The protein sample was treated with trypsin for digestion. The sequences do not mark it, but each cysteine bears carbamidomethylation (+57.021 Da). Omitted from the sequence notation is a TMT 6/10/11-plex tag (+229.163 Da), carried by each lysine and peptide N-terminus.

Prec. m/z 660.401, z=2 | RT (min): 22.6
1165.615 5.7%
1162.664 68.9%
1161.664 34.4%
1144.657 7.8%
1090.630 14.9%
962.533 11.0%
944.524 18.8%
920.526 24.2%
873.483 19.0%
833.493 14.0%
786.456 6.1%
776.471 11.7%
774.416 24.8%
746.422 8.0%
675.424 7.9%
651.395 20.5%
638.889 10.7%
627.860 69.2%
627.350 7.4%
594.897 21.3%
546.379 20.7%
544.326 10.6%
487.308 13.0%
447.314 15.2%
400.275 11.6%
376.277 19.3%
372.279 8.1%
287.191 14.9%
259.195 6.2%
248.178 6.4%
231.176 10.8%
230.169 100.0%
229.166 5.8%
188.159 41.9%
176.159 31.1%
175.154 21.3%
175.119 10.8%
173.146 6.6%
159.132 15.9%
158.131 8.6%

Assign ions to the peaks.
ion	m/z
intact tag	230.17
a1	259.20
b1	287.19
a2	372.28
y1	376.28
b2	400.28
y2	447.31
b3	487.31
b4	544.33
y3	546.38
parent-H2O²⁺	651.40
y4	675.42
a6	746.42
b6	774.42
y5	776.47
y6	833.49
b7	873.48
y7	920.53
b8	944.52

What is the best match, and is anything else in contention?
1. GISGTEVAK [very strong]

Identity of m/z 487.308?
m/z 487.308, ion b3, the first 3 residues (GIS), charge 1+.